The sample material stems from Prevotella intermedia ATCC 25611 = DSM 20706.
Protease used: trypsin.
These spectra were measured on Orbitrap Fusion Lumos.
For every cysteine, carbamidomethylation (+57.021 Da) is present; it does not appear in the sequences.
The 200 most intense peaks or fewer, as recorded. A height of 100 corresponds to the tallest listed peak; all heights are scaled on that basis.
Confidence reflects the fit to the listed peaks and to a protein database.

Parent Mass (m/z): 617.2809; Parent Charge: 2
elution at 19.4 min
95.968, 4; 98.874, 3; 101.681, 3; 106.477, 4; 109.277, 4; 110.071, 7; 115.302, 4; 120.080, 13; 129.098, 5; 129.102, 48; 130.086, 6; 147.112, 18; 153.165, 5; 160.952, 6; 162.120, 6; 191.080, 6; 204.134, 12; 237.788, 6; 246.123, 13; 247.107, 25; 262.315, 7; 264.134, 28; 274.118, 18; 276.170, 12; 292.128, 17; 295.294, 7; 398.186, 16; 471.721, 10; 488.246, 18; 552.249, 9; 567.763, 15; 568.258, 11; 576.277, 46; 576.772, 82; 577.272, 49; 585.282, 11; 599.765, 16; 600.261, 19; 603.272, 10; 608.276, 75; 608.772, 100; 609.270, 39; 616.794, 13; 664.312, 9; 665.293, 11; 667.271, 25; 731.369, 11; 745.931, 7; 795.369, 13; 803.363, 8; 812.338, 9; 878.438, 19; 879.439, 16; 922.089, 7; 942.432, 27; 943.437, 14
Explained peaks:
ion	m/z
immonium F	120.080
y1-H2O	129.102
y1-NH3	130.086
y1	147.112
y2	204.134
a2	264.134
b2-H2O	274.118
internal FK	276.170
b2	292.128
y7++	398.186
y8++	471.721
y5-CH4SO	488.246
y5	552.249
precursor-CH4SO++	585.282
y6-CH4SO	603.272
precursor-H2O++	608.276
precursor-NH3++	608.772
precursor-NH3++ isotope	609.270
b5-H2O	664.312
b5-NH3	665.293
y6	667.271
y7-CH4SO	731.369
y7	795.369
y8-CH4SO	878.438
y8-CH4SO isotope	879.439
y8	942.432
y8 isotope	943.437
Candidates:
#1 QYFKDM[+15.9949]SNGK (0.99)
Modifications: oxidation on M6
Bonds covered: 6 of 9
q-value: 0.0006
Precursor neutral mass: 1232.547 Da
Order not fixed by the main ion series: Q1-Y2, M6-N8